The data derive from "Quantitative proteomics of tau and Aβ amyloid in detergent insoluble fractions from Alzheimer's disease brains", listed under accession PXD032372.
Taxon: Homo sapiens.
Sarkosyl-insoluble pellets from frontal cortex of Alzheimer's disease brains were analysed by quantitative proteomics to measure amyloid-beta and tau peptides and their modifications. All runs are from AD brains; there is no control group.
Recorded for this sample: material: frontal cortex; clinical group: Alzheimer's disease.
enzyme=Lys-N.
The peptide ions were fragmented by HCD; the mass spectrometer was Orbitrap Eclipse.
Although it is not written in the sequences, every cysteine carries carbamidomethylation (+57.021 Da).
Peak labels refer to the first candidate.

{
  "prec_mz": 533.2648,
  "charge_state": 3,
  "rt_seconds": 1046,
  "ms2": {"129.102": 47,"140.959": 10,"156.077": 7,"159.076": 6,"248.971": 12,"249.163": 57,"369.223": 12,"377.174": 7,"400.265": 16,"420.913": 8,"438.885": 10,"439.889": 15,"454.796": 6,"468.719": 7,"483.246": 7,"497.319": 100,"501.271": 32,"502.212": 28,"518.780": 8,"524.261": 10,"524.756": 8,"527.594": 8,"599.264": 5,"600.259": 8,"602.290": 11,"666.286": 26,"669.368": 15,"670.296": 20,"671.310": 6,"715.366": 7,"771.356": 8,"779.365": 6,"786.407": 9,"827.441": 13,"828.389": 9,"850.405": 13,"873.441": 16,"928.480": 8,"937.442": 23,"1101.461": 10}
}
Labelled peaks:
y3: 400.265
y4: 497.319
y4++: 249.163
y6: 669.368
y8: 827.441
y9: 928.480
b4: 502.212
b5: 599.264
b6: 670.296
b7: 771.356
b11: 1101.461
y1-H2O: 129.102
b7-H2O++: 377.174
precursor-NH3+++: 527.594
internal-TG: 159.076
Possible peptides:
  KEEDPATGTGDPPRK (99%)
Mods: none; Molecular formula: C66H108N20O26; Calculated monoisotopic mass: 1596.7744 Da; Error: -1.1 ppm; Explained intensity: 55%; Bond coverage: 7 of 14; From protein: Ubiquitin carboxyl-terminal hydrolase 5 (USP5, P45974); Protein's organism: Homo sapiens